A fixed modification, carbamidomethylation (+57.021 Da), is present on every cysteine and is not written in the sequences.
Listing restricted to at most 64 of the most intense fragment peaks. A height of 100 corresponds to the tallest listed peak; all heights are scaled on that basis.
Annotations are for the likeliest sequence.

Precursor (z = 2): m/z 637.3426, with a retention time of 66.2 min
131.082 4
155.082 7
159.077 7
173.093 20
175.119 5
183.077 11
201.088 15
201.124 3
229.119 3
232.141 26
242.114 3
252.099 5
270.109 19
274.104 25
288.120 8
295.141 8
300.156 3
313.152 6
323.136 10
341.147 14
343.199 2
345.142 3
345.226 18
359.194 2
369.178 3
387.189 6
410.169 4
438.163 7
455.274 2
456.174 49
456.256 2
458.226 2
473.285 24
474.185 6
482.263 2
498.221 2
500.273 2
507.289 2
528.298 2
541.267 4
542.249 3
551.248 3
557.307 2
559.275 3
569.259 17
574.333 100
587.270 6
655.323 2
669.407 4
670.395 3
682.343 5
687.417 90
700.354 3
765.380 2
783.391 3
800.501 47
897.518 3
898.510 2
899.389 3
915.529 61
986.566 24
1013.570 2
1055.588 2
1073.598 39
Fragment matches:
y1 +R	175.12
y2 +G	232.14
y3 +I	345.23
y4 +Q	473.29
y5 +T	574.33
y6 +L	687.42
y7 +L	800.50
y8 +D	915.53
y9 +A	986.57
y10 +S	1073.60
b2 +EA	201.09
b3 +S	288.12
b5 +AD	474.19
b6 +L	587.27
b7 +L	700.35
y4-H2O	455.27
y4-NH3	456.26
y5-NH3	557.31
y6-H2O	669.41
y6-NH3	670.40
y8-H2O	897.52
y8-NH3	898.51
y10-H2O	1055.59
y10-H2O++	528.30
b2-H2O	183.08
b3-H2O	270.11
b4-H2O	341.15
b5-H2O	456.17
b6-H2O	569.26
b7-H2O	682.34
b8-H2O	783.39
a2	173.09
a6	559.28
int. AS-CO	131.08
int. AS	159.08
int. DL-CO	201.12
int. DL	229.12
int. SAD	274.10
int. ADL	300.16
int. LTQ	343.20
int. ASAD	345.14
int. SADL	387.19
Proposed peptides:
  EASADLLTQIGR 99%
Chemical formula: C53H92N16O20
Calculated mass: 1272.6674 Da
Precursor error: +2.6 ppm
Share of listed intensity explained: 89%
Bond coverage: 10 of 11
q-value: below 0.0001
Protein's organism: Cricetulus griseus

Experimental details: Sample from Cricetulus griseus. Proteins were digested with trypsin. Acquisition: HCD on Orbitrap Eclipse.